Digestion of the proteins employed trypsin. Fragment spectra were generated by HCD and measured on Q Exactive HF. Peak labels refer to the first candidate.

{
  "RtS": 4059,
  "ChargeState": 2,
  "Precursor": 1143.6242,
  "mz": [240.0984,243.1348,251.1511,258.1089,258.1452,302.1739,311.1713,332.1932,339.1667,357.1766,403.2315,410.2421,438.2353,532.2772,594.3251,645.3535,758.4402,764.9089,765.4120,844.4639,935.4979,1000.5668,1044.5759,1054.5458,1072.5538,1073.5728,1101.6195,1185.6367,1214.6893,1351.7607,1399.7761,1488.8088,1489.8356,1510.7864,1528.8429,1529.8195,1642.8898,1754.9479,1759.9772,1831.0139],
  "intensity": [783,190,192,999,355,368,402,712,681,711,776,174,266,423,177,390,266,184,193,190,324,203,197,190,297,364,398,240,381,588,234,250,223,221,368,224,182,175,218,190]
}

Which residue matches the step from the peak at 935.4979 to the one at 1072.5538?
Spacing 137.0559 -> histidine (H), residue mass 137.0589.

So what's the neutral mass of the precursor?
2285.234 Da, calculated as (m/z − 1.00728) × 2.

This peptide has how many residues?
Residue count: 21.

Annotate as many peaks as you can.
332.1932: y(3), 403.2315: y(4), 532.2772: y(5), 645.3535: y(6), 758.4402: y(7), 1000.5668: y(9), 1101.6195: y(10), 1214.6893: y(11), 1351.7607: y(12), 1488.8088: y(13), 1759.9772: y(16), 1831.0139: y(17), 258.1089: b(2), 357.1766: b(3), 935.4979: b(9), 1072.5538: b(10), 1185.6367: b(11), 1399.7761: b(13), 764.9089: b(14)²⁺, 258.1452: y(2)-NH3, 240.0984: b(2)-H2O, 339.1667: b(3)-H2O, 438.2353: b(4)-H2O, 1054.5458: b(10)-H2O, 1510.7864: b(14)-H2O, 243.1348: int(LE), 251.1511: int(LH), 765.4120: b(14)²⁺ iso1

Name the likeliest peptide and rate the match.
1) EQVVAGTLHHLTLEILEAGQK (99%)

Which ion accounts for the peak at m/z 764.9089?
The signal at m/z 764.9089 corresponds to b(14)²⁺, namely the first 14 residues (EQVVAGTLHHLTLE), charge 2+.

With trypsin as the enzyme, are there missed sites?
The peptide contains none.

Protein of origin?
Cysteine proteinase inhibitor 6 (CYS6, Q8H0X6), residues 81 to 101 (shared; other genes: 3).

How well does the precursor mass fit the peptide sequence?
The calculated m/z equals 1143.6262; accordingly, the error equals -1.8 ppm.